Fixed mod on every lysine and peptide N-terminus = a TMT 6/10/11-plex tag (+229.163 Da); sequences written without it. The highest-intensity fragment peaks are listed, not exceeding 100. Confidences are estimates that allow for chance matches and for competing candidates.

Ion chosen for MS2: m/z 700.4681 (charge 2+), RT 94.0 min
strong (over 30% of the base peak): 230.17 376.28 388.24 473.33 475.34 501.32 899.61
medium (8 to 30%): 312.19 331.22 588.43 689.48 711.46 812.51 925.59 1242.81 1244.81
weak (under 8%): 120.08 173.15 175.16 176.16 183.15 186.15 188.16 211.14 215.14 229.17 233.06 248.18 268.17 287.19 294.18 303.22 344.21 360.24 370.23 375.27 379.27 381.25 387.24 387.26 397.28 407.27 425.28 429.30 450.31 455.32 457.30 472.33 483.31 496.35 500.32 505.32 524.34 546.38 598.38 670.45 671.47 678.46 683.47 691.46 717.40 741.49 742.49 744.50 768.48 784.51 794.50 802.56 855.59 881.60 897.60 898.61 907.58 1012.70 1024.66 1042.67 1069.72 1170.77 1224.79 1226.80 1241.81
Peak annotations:
* 376.28 = y1+
* 475.34 = y2+
* 588.43 = y3+
* 689.48 = y4+
* 802.56 = y5+
* 899.61 = y6+
* 450.31 = y6++
* 1012.70 = y7+
* 1069.72 = y8+
* 331.22 = b1+
* 388.24 = b2+
* 501.32 = b3+
* 598.38 = b4+
* 711.46 = b5+
* 812.51 = b6+
* 925.59 = b7+
* 1024.66 = b8+
* 671.47 = y4-H2O+
* 881.60 = y6-H2O+
* 370.23 = b2-H2O+
* 483.31 = b3-H2O+
* 794.50 = b6-H2O+
* 907.58 = b7-H2O+
* 303.22 = a1+
* 360.24 = a2+
* 473.33 = a3+
* 683.47 = a5+
* 784.51 = a6+
* 897.60 = a7+
* 691.46 = precursor-H2O++
* 183.15 = int(IP-CO)
* 211.14 = int(IP)
* 215.14 = int(LT)
* 268.17 = int(GIP)
* 294.18 = int(PLT-H2O)
* 312.19 = int(PLT)
* 381.25 = int(GIPL)
* 425.28 = int(IPLT)
* 524.34 = int(PLTIV)
* 230.17 = whole tag
Best candidate: TGIPLTIVK, very high
Modified residues: only the fixed ones
Precursor error: +0.0 ppm
Bond coverage: 8 of 8
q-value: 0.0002
Residues whose order the peaks leave open: none

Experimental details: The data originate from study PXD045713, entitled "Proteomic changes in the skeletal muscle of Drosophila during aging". Species: Drosophila melanogaster. Sample conditions: run type: fraction series; strain: w1118; material: thorax (skeletal muscle), male; mixed conditions: age 1 week and 8 weeks; fraction: 12. The peptides result from digestion with trypsin. The mass spectrometer used was Orbitrap Fusion, with HCD as the fragmentation method.